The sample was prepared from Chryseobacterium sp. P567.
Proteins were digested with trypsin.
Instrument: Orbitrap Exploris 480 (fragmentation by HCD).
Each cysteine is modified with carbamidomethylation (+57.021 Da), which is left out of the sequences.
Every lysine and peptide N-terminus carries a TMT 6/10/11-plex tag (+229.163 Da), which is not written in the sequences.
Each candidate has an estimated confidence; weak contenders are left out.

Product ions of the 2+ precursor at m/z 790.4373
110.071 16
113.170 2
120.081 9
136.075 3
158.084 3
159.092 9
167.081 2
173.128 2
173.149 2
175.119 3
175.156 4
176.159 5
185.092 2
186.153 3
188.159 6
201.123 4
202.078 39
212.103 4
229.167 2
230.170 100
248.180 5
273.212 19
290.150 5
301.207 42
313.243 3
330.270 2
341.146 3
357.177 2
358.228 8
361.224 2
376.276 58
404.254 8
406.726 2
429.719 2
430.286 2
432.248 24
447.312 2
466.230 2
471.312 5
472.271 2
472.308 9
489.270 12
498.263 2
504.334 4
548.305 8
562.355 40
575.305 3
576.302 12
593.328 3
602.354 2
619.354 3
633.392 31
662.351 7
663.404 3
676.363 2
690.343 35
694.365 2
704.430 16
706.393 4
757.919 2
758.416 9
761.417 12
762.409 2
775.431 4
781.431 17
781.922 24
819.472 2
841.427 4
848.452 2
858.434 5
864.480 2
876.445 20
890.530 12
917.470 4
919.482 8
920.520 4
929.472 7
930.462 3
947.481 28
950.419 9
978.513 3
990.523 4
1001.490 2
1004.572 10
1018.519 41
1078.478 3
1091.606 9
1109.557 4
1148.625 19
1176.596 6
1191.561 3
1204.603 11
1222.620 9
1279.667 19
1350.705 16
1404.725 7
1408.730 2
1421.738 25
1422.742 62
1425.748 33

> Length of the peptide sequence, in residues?
A total of 11 residues.

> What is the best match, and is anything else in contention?
AMGSNVSAAWK (0.99)

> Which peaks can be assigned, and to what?
159.092 (imm W); 230.170 (intact tag); 273.212 (a1); 301.207 (b1); 376.276 (y1); 404.254 (a2); 432.248 (b2); 489.270 (b3); 548.305 (a4); 562.355 (y2); 576.302 (b4); 633.392 (y3); 662.351 (a5); 690.343 (b5); 704.430 (y4); 781.431 (p-H2O++); 781.922 (p-NH3++); 848.452 (a7); 858.434 (b7-H2O); 876.445 (b7); 890.530 (y6); 919.482 (a8); 929.472 (b8-H2O); 930.462 (b8-NH3); 947.481 (b8); 990.523 (a9); 1001.490 (b9-NH3); 1004.572 (y7); 1018.519 (b9); 1091.606 (y8); 1148.625 (y9); 1176.596 (a10); 1204.603 (b10); 1279.667 (y10)

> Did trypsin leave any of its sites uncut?
Zero missed sites.